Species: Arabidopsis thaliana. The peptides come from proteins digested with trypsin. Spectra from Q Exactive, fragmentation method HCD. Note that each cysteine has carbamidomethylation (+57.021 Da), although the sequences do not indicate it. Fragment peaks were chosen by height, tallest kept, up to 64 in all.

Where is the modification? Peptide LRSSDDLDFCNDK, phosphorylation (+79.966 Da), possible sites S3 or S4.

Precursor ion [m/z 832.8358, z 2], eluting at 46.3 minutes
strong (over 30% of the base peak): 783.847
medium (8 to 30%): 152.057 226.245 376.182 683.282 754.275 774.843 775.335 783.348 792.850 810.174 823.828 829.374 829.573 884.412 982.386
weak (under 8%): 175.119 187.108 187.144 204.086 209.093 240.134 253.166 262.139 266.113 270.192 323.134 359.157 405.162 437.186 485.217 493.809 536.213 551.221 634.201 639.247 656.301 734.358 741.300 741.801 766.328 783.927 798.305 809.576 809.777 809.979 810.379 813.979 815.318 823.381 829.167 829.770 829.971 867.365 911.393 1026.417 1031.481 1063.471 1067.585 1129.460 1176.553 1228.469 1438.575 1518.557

The site turns out to be S3: LRS(ph)SDDLDFCNDK. On the basis of b3 at 437.186 and y10 at 1228.469, the site that fits is S3, not S4.

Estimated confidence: 95%
Not ruled out: LRSS(ph)DDLDFCNDK (prob. 5%)
Identified fragments for the first candidate: y2 = 262.14; y3 = 376.18; y4 = 536.21; y5 = 683.28; y6 = 798.31; y7 = 911.39; y8 = 1026.42; y10 = 1228.47; b2 = 270.19; b3 = 437.19; b5 = 639.25; b6 = 754.28; b7 = 867.37; b8 = 982.39; b9 = 1129.46; b12 = 1518.56; y3-17 = 359.16; b2-17 = 253.17; b6-98 = 656.30; b8-98 = 884.41; b9-98 = 1031.48; prec-98^2 = 783.85; prec-18^2 = 823.83